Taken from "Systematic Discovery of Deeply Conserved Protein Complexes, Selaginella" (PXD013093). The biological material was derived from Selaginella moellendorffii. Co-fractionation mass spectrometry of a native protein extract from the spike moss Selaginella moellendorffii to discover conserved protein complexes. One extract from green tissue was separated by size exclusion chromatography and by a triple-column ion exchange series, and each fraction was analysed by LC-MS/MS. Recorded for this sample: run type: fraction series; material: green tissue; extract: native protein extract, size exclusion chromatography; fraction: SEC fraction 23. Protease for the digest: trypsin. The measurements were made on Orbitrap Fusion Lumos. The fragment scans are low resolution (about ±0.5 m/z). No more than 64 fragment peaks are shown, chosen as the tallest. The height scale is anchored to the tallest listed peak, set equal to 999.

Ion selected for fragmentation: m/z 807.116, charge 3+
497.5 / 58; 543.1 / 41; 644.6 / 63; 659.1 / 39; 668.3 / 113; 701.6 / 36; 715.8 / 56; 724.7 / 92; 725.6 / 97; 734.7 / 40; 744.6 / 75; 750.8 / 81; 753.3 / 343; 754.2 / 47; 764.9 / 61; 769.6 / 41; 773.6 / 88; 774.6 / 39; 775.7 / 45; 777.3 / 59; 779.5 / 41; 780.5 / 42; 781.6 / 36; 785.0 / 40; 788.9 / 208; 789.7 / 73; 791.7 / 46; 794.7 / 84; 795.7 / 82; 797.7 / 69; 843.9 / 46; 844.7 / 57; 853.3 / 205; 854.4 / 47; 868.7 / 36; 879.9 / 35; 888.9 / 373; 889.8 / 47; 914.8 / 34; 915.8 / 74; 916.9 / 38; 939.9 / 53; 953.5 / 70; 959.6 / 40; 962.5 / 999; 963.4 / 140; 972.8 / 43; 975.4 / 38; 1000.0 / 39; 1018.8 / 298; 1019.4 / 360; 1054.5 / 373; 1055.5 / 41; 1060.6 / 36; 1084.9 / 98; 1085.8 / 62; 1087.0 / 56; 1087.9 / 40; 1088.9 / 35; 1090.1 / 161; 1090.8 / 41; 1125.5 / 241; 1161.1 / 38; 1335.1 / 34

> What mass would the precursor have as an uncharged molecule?
M = (m/z − 1.00728) × 3 = 2418.326 Da.

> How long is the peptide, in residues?
The peptide has 24 residues.

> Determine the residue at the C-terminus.
K = lysine.

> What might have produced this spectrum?
- VAAAAIFAEAGLPDVLNHVAVDKK, confident, 99%

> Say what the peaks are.
668.3 [y_12++] | 724.7 [y_13++] | 750.8 [y_22+++] | 753.3 [y_14++] | 788.9 [y_15++] | 853.3 [y_16++] | 888.9 [y_17++] | 962.5 [y_18++] | 1018.8 [y_19++] | 1054.5 [y_20++] | 1090.1 [y_21++] | 1125.5 [y_22++]